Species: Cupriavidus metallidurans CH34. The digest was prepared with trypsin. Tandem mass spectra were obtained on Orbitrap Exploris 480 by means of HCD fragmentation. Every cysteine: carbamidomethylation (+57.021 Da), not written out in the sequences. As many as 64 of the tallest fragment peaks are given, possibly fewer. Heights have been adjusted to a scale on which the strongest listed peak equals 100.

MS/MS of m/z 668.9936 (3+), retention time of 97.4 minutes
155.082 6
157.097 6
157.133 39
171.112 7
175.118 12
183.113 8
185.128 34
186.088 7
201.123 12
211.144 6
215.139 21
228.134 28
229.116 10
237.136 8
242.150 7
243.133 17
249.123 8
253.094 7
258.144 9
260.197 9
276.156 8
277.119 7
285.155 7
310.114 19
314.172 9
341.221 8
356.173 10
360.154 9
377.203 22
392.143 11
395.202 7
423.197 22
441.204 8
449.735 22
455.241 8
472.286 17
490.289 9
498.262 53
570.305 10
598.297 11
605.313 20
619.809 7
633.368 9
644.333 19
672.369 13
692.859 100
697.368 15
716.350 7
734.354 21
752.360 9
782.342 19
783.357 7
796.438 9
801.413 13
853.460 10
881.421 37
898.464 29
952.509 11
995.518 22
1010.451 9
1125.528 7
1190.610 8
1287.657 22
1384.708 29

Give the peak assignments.
175.118 [y1]; 472.286 [y4]; 672.369 [y6]; 801.413 [y7]; 898.464 [y8]; 449.735 [y8^2]; 995.518 [y9]; 498.262 [y9^2]; 253.094 [b2]; 310.114 [b3]; 423.197 [b4]; 782.342 [b7]; 881.421 [b8]; 441.204 [b8^2]; 1010.451 [b9]; 228.134 [y4-NH3^2]; 734.354 [y13-H2O^2]; 395.202 [a4]; 360.154 [internal-PFD]

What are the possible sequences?
DHGLPFDVEPPEAEPVTR
Conf.: 0.99

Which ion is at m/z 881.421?
The annotation at m/z 881.421 is b8, which stands for the first 8 residues (DHGLPFDV), charge 1+.

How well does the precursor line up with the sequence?
The error is +0.1 ppm relative to the theoretical m/z of 668.9936.

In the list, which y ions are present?
y1, y4, y6, y7, y8 and y9.

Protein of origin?
Conserved hypothetical signal peptide protein (Rmet_0112, Q1LS78), residues 282 to 299.